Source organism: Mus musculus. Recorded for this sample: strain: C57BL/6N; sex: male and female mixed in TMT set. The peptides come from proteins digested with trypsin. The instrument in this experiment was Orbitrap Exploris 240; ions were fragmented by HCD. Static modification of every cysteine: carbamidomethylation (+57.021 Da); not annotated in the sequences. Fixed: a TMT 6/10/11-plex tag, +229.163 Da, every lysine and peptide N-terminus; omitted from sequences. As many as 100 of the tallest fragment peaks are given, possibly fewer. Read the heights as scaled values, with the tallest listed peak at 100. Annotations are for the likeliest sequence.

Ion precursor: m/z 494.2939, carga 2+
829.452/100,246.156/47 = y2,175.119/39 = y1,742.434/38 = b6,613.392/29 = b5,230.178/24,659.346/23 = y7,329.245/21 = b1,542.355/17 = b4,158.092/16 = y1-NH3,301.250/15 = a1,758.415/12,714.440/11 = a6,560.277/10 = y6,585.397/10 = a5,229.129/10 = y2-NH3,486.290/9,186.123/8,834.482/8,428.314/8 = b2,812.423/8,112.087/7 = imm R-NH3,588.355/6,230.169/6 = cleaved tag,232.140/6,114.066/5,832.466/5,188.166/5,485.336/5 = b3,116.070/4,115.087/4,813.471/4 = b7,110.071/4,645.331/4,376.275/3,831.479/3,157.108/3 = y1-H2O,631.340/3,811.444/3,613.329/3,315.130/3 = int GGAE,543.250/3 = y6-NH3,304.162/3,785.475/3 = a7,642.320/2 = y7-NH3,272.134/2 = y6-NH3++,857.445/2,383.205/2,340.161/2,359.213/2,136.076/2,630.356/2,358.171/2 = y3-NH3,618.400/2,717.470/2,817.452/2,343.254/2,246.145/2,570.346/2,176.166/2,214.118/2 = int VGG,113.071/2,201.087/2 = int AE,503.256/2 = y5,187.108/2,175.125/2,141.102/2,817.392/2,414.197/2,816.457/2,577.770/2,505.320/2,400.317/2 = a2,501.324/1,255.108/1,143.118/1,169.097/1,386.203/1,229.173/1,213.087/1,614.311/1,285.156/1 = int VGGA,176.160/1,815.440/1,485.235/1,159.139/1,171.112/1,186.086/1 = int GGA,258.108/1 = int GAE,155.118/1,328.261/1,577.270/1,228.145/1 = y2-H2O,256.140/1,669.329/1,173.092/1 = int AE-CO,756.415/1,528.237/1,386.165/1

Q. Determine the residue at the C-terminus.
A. Arginine [R].

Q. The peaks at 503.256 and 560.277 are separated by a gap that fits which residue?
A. Spacing 57.021 -> glycine (G), residue mass 57.021.

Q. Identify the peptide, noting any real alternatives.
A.
1. VVGGAEAR (99%)